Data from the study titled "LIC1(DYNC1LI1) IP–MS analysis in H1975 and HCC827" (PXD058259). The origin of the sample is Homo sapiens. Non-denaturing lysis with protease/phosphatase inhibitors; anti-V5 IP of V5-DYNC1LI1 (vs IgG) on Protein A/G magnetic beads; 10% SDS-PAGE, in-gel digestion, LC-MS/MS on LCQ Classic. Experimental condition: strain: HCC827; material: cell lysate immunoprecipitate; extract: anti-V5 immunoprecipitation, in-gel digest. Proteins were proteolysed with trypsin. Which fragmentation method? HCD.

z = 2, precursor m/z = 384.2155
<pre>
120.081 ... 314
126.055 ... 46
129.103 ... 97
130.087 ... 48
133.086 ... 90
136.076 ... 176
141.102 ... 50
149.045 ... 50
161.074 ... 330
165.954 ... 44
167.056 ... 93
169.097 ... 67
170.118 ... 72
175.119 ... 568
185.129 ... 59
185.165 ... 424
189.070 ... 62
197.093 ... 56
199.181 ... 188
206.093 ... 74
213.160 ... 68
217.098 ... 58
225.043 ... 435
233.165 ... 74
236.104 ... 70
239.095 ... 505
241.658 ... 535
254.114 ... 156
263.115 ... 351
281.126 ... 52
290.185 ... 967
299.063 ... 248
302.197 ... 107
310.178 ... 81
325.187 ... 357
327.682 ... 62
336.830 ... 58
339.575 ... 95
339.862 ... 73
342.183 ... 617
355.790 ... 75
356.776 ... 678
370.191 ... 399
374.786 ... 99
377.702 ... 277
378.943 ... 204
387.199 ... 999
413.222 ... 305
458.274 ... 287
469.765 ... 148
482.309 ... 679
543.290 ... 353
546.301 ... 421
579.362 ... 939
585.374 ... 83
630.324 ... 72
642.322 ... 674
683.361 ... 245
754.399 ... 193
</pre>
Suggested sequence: GMPPPLR 45%
Precursor neutral mass: 766.416 Da
Fragment annotation:
175.119,y1+
482.309,y4+
241.658,y4++
579.362,y5+
290.185,y5++
189.070,b2+
161.074,a2+